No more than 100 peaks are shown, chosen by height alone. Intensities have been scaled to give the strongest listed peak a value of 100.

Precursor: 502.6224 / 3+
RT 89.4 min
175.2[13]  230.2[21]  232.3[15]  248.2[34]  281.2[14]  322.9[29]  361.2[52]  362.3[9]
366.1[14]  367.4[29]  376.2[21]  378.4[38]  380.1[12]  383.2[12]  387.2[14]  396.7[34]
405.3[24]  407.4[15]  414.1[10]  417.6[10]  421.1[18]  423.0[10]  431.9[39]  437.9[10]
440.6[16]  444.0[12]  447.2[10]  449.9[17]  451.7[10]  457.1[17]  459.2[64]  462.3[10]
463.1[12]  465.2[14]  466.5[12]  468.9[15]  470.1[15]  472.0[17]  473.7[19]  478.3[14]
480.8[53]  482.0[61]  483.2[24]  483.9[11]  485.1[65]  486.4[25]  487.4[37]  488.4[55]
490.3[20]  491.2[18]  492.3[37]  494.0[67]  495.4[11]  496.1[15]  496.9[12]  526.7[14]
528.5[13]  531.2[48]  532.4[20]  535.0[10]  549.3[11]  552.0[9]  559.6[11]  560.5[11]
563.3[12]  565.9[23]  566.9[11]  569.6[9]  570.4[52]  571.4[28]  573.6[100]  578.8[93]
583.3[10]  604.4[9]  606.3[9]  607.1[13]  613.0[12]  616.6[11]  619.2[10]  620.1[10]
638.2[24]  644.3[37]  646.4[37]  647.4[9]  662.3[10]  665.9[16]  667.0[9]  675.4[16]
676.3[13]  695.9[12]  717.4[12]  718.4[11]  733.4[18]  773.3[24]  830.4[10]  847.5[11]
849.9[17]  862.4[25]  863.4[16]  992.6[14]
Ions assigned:
- y1 +R, 175.2
- y3 +EG, 361.2
- y4 +K[Acetyl], 531.2
- y5 +L, 644.3
- y5 2+, 322.9
- y6 +E, 773.3
- y6 2+, 387.2
- y7 2+ +Y, 468.9
- b3 +[TMT6plex]-LNL, 570.4
- b4 +Y, 733.4
- b5 +E, 862.4
- b5 2+, 431.9
- b6 2+ +L, 488.4
- b7 2+ +K[Acetyl], 573.6
- y3 M+1, 362.3
- y4 M+1, 532.4
- b5 M+1, 863.4
ID: [TMT6plex]-LNLYELK[Acetyl]EGR (99%)
Chemical formula: C65[13C]4H113N16[15N]O20 | Calculated monoisotopic mass: 1504.8452 Da | Error: +0.1 ppm | Matched intensity: 26% | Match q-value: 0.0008 | Protein: Proteasome subunit beta type-3 (PSMB3, P49720) | Position in protein: 71-80 | Observed mass: 1504.845 Da

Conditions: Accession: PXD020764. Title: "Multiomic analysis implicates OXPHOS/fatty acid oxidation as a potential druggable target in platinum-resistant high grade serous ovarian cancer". Biological source: Homo sapiens. Sample conditions: material: cells; health: high grade serous ovarian cancer; extract: acetyl-lysine peptide enrichment (acetylome); multiplexed conditions: cell line pairs (platinum-sensitive and resistant), carboplatin 8 h, 24 h or vehicle, plus bridge channel. The proteins were cleaved with trypsin. Fragment spectra were generated by CID and measured on Orbitrap Fusion. Expect fragment mass errors of up to 0.5 m/z.